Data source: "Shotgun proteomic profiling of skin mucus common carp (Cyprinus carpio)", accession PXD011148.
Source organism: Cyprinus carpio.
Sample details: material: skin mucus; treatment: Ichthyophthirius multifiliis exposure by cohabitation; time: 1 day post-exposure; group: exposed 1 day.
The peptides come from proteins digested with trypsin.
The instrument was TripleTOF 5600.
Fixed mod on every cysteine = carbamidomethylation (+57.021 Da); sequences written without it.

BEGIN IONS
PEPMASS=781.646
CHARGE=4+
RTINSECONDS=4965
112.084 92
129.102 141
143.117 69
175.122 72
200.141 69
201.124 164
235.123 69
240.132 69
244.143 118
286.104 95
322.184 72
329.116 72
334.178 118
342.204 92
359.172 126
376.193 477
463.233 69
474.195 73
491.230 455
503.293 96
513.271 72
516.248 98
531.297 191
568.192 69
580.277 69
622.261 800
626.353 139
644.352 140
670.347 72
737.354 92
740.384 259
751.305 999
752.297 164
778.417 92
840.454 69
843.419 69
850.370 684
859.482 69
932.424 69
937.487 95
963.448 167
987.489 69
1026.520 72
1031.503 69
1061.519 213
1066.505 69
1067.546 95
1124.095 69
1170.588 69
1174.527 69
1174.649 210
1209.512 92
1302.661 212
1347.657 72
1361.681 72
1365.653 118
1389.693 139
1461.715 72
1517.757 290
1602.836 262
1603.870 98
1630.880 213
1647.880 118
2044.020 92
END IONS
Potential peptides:
* AVYEAELRELQSQIKDTSVIVEMDNSR - 0.99
Modified residues: none | Calculated mass: 3122.5554 Da | Share of listed intensity explained: 55% | Bond coverage: 14 of 26 | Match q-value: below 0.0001 | Residues the ladder does not order: A1-Y3, E4-E9, L10-Q11, I14-K15, T17-V19, N25-S26
Marked peaks: 143.117 = a2 | 175.122 = y1 | 244.143 = y2-H2O | 334.178 = b3 | 342.204 = int. IVE | 359.172 = y3-NH3 | 376.193 = y3 | 474.195 = y4-NH3 | 491.230 = y4 | 516.248 = b5-H2O | 622.261 = y5 | 751.305 = y6 | 850.370 = y7 | 937.487 = b16 2+ | 963.448 = y8 | 1061.519 = b9 | 1302.661 = b11 | 1365.653 = y12 | 1389.693 = b12 | 1517.757 = b13 | 2044.020 = b18-H2O